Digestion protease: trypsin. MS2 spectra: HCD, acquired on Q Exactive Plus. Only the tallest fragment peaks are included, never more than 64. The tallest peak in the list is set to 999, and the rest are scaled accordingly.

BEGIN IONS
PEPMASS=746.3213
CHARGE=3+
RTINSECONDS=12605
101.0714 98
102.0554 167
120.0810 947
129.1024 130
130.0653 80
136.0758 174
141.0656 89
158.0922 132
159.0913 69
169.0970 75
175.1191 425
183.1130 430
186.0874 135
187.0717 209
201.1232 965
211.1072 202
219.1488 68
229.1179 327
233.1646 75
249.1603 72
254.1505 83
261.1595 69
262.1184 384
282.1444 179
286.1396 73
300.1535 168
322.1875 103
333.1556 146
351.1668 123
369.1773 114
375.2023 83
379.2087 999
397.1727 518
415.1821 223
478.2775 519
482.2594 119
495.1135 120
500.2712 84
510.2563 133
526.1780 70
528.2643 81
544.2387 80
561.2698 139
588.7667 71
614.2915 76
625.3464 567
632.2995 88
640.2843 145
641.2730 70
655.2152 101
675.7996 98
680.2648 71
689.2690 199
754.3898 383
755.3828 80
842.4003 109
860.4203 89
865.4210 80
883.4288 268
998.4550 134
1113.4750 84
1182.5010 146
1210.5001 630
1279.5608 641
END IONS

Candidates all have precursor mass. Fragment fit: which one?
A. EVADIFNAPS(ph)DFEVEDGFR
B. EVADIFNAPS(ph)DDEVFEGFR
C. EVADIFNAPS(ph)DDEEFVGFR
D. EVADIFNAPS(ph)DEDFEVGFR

Chosen: C (EVADIFNAPS(ph)DDEEFVGFR).

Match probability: 0.99
Peak assignments:
379.2087 y3
201.1232 a2
120.0810 immonium F
1279.5608 y11-H3PO4
625.3464 y5
478.2775 y4
397.1727 b4-H2O
175.1191 y1
262.1184 internal FN
754.3898 y6
229.1179 b2
883.4288 y7
415.1821 b4
187.0717 internal AD
211.1072 b2-H2O
689.2690 y11²⁺
282.1444 b3-H2O
300.1535 b3
102.0554 a1
1182.5010 y10-H3PO4
333.1556 internal FNA
640.2843 y11-H3PO4²⁺
186.0874 internal NA
998.4550 y8
510.2563 b5-H2O
158.0922 y1-NH3
495.1135 internal PS(ph)DD
842.4003 b8-H2O
322.1875 y2
675.7996 y12-H3PO4²⁺
860.4203 b8
500.2712 a5
1113.4750 y9
375.2023 internal IFN
528.2643 b5
865.4210 y7-H2O
169.0970 internal AP
233.1646 internal IF-CO
286.1396 internal VAD
680.2648 y11-H2O²⁺
261.1595 internal IF